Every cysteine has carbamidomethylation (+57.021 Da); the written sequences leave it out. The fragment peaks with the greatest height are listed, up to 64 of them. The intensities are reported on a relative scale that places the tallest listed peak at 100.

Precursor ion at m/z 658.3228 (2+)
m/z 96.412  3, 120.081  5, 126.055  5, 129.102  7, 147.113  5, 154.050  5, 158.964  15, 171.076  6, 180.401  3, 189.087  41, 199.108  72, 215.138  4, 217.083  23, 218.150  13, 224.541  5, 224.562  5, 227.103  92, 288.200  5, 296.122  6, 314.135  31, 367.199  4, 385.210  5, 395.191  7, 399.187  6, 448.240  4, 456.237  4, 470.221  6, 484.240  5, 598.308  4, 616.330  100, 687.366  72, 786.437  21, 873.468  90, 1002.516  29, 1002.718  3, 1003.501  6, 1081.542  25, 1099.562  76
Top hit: SEPESVAPATEAK
Confidence: 99%
Alternatives: none
Chemical formula: C55H90N14O23 | Monoisotopic mass: 1314.6303 Da | Cleavages seen: 9 of 12 | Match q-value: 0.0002 | Neutral mass: 1314.631 Da
Marked peaks:
m/z 96.412  3 "?", 120.081  5 "?", 126.055  5 "?", 129.102  7 "y1-H2O", 147.113  5 "y1", 154.050  5 "?", 158.964  15 "?", 171.076  6 "?", 180.401  3 "?", 189.087  41 "a2", 199.108  72 "int(EP-CO)", 215.138  4 "?", 217.083  23 "b2", 218.150  13 "y2", 224.541  5 "?", 224.562  5 "?", 227.103  92 "int(EP)", 288.200  5 "?", 296.122  6 "b3-H2O", 314.135  31 "b3", 367.199  4 "?", 385.210  5 "y8-NH3++", 395.191  7 "?", 399.187  6 "int(PATE)", 448.240  4 "y4", 456.237  4 "?", 470.221  6 "?", 484.240  5 "int(PESVA)", 598.308  4 "?", 616.330  100 "y6", 687.366  72 "y7", 786.437  21 "y8", 873.468  90 "y9", 1002.516  29 "y10", 1002.718  3 "?", 1003.501  6 "?", 1081.542  25 "?", 1099.562  76 "y11"

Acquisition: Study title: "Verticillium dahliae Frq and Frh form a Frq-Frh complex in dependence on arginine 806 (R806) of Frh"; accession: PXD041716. Sample species: Verticillium dahliae JR2. Sample details: strain: JR2; material: mycelium; medium: simulated xylem medium; time: 2 days; extract: GFP pull-down eluate. The sample was digested using trypsin. For these measurements the instrument was Q Exactive HF. Fragments with a clear isotope pattern were recalculated as singly charged ions.